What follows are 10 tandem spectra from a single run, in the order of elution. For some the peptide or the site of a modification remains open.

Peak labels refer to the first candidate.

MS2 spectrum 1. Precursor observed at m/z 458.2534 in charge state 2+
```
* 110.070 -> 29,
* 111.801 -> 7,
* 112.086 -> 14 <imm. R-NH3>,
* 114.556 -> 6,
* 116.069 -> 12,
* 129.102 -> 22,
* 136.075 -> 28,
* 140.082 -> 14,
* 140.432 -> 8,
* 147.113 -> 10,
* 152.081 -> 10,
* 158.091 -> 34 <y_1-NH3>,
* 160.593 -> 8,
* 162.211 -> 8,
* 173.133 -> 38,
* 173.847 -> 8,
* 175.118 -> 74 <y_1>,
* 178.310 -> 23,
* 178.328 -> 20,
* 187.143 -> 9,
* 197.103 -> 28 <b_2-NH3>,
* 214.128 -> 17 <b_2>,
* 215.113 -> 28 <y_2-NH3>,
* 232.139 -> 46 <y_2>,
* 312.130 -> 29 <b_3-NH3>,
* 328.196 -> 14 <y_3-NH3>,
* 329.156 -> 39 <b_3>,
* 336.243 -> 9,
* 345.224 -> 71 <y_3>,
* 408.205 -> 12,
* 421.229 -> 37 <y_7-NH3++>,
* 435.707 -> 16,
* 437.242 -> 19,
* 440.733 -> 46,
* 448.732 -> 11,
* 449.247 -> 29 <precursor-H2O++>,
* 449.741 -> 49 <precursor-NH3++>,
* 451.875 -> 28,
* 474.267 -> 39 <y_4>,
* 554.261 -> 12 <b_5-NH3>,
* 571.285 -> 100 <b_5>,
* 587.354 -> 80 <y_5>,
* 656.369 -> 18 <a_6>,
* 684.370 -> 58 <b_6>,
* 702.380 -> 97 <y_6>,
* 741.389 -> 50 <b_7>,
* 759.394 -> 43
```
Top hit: GRDLELGR [probable, 90%]
PTMs: none
Backbone bonds with an ion: 6 of 7

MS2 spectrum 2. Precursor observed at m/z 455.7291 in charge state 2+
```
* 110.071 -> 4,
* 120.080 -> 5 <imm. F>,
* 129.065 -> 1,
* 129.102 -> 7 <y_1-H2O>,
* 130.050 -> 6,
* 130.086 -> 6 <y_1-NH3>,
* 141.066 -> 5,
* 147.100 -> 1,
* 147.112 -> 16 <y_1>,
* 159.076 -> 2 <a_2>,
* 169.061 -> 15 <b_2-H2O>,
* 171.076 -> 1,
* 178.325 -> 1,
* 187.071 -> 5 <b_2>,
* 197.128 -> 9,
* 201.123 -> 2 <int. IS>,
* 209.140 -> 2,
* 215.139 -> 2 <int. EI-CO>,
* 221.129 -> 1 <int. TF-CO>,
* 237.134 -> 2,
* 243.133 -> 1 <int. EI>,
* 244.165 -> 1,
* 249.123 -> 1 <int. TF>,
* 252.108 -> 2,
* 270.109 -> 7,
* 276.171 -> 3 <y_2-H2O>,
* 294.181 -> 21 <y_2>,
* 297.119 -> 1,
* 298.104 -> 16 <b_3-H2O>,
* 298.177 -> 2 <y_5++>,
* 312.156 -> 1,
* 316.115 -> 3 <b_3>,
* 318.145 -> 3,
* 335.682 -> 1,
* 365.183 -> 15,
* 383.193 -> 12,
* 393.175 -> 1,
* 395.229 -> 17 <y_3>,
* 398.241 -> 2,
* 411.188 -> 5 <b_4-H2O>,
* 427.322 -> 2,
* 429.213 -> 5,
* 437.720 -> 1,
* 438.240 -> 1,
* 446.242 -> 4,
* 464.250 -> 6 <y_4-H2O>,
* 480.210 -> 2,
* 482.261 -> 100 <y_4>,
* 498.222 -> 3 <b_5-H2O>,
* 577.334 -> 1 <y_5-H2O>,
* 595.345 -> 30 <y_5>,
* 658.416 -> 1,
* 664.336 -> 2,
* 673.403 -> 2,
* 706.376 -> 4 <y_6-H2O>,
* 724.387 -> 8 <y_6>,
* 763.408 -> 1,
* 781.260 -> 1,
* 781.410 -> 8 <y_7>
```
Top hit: EGEISTFK [probable, 90%]
PTMs: none
Backbone bonds with an ion: 7 of 7

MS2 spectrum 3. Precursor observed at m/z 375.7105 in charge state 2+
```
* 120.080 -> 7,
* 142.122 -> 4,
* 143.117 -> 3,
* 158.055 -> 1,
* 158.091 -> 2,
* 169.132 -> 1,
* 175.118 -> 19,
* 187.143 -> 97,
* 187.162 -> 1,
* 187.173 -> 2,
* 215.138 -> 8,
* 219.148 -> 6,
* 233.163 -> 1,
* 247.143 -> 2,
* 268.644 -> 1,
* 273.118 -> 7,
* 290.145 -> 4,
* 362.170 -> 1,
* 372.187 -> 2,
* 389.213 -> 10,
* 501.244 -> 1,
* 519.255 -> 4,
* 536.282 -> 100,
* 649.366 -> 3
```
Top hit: unidentified

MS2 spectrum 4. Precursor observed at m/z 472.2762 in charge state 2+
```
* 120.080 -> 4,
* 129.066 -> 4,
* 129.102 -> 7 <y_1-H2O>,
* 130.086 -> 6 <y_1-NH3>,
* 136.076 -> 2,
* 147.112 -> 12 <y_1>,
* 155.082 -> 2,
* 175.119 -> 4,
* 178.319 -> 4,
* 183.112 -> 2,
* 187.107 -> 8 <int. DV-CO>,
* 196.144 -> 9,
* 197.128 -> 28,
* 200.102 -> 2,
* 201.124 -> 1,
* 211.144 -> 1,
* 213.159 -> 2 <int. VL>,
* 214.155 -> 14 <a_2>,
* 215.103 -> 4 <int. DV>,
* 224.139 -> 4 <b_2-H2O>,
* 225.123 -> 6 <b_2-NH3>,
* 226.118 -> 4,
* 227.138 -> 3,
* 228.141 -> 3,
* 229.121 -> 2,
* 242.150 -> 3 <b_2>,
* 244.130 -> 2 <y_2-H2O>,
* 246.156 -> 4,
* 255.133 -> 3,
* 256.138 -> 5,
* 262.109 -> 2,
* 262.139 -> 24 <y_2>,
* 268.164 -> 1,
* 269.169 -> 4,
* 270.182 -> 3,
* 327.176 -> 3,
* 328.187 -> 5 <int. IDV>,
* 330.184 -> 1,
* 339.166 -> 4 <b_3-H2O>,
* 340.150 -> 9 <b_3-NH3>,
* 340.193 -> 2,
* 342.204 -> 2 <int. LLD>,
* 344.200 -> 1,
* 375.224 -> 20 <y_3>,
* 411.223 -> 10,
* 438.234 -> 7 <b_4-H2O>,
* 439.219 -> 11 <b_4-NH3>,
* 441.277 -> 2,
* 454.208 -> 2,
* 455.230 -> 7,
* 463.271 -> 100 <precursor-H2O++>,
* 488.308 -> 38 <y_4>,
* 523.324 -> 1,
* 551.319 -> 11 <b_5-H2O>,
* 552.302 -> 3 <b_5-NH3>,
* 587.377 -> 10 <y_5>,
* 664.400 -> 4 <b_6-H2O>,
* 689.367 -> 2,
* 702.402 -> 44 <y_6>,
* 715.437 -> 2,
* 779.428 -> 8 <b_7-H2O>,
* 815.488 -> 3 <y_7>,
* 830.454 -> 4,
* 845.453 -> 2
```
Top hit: QIDVLLDK [confident, 99%]
PTMs: none
Backbone bonds with an ion: 7 of 7

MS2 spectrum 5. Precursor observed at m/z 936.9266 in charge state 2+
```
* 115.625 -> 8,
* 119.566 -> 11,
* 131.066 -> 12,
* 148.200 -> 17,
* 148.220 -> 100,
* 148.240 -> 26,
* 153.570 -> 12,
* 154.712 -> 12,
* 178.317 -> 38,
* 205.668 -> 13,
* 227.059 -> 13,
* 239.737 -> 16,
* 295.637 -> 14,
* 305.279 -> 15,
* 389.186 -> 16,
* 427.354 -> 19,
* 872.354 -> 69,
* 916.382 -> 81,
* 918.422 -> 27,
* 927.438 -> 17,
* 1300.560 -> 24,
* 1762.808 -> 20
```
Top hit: unknown

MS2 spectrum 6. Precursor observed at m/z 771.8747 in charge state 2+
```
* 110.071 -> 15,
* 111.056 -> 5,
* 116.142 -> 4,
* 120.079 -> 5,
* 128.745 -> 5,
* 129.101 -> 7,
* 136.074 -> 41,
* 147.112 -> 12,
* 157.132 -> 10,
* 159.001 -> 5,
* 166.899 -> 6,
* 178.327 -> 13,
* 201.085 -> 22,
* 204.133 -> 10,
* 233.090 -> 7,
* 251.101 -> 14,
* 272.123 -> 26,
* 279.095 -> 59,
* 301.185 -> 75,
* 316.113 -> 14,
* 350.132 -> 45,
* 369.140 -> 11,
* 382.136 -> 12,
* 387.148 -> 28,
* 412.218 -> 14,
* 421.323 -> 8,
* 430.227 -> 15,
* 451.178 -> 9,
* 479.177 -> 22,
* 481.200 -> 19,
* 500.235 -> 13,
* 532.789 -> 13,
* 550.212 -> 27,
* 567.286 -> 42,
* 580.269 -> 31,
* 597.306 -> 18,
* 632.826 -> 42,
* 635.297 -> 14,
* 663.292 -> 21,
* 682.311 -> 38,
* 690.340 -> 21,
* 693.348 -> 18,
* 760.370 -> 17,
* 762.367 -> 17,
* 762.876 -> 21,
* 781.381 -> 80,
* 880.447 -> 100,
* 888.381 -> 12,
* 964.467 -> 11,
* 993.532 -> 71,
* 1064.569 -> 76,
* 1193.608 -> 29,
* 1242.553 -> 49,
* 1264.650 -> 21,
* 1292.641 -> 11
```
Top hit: not identified

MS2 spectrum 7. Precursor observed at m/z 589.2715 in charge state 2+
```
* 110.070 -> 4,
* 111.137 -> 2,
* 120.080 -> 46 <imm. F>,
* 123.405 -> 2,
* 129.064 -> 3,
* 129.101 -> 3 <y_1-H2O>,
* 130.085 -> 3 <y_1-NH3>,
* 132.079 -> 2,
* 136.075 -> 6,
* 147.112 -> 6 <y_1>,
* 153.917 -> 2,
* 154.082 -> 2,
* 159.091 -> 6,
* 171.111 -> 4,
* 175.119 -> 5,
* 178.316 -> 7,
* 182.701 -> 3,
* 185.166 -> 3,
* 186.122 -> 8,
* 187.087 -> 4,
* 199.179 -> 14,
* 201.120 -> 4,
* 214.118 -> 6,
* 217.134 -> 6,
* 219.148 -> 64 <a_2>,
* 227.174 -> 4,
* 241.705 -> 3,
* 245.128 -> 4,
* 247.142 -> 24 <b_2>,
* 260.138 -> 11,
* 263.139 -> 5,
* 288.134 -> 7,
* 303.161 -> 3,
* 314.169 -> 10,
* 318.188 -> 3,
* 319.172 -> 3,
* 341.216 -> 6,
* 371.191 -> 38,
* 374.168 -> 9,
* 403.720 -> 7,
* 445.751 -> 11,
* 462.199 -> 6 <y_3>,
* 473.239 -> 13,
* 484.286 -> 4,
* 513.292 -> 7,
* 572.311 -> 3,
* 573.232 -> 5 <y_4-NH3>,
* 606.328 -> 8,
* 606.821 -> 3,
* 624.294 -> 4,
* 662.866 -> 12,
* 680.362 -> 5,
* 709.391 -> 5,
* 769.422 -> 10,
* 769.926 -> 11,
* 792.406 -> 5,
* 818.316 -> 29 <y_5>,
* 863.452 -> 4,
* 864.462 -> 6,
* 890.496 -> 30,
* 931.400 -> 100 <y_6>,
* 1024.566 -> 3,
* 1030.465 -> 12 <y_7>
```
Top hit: FVLC[Nethylmaleimide]QSC[Nethylmaleimide]K [probable, 85%]
PTMs: N-ethylmaleimide on C4 and N-ethylmaleimide on C7
Backbone bonds with an ion: 5 of 7

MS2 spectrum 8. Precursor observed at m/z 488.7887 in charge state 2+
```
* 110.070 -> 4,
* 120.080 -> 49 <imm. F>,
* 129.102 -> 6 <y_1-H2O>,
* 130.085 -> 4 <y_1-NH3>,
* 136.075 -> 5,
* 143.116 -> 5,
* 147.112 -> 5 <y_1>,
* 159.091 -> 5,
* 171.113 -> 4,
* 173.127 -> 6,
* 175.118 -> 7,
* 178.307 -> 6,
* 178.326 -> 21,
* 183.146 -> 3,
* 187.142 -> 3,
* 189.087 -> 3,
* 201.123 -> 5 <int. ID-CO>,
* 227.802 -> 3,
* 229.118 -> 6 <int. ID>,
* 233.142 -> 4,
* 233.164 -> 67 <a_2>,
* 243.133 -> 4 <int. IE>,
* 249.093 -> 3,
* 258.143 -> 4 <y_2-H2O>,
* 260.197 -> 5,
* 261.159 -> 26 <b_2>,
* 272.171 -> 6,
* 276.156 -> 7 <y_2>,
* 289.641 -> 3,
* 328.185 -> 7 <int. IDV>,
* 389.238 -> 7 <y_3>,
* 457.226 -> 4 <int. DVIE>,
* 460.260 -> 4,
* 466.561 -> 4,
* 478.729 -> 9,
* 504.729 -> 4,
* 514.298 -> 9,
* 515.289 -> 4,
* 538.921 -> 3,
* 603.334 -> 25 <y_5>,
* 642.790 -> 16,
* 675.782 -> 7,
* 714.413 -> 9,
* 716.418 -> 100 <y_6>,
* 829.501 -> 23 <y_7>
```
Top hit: FLIDVIEK [probable, 95%]
PTMs: none
Backbone bonds with an ion: 6 of 7

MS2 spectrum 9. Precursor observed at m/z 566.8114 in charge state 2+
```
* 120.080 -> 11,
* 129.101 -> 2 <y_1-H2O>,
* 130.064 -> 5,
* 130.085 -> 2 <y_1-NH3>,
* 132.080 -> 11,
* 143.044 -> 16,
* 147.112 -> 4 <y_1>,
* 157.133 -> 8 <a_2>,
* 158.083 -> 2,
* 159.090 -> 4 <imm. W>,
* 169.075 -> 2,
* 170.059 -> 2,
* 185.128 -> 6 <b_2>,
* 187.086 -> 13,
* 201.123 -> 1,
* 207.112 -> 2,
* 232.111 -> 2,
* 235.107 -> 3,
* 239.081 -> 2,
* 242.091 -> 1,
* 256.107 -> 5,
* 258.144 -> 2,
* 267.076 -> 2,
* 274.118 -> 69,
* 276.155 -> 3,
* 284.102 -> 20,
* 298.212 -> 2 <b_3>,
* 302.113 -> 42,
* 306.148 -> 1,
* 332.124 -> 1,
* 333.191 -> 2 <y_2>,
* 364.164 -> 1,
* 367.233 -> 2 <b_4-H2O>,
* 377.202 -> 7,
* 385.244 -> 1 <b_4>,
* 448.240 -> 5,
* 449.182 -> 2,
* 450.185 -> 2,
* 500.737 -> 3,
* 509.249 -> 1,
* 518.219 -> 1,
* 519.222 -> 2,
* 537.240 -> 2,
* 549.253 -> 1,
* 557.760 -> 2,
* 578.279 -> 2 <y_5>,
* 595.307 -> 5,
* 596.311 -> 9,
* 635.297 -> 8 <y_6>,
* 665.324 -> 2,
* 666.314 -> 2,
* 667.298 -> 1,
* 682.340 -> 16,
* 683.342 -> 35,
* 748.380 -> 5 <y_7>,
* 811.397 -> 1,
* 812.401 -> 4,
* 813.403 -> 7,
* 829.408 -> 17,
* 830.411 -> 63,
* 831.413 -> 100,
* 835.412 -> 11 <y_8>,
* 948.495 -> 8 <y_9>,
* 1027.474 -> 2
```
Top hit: ALLSLGGGMWK [probable, 90%]
PTMs: none
Backbone bonds with an ion: 7 of 10
Probable second peptide in the scan: DWFSFATEK (2+), giving 276.155: y_2, 302.113: b_2, 377.202: y_3, 448.240: y_4, 449.182: b_3, 595.307: y_5, 682.340: y_6, 829.408: y_7

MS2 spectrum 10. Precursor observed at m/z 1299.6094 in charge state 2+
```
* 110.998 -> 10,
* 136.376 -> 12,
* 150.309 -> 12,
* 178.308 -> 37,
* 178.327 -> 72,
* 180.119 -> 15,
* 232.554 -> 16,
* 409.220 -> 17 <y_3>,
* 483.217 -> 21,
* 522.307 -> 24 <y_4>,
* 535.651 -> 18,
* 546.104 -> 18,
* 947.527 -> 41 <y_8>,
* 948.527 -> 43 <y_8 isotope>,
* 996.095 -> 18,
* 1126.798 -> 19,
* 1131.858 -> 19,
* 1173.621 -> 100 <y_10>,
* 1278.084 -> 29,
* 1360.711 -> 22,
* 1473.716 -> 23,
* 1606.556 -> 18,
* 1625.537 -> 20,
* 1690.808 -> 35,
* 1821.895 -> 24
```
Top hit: ASTATSATSMTDGGWPEPQSLLYAR [possible, 60%]

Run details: The study's record names Yarrowia lipolytica and Rhodotorula toruloides. Experimental condition: strain: IFO0880; material: cells; method: label-free data-dependent acquisition, Orbitrap Fusion Lumos. Proteolytic enzyme: trypsin. The peptide ions were fragmented by HCD.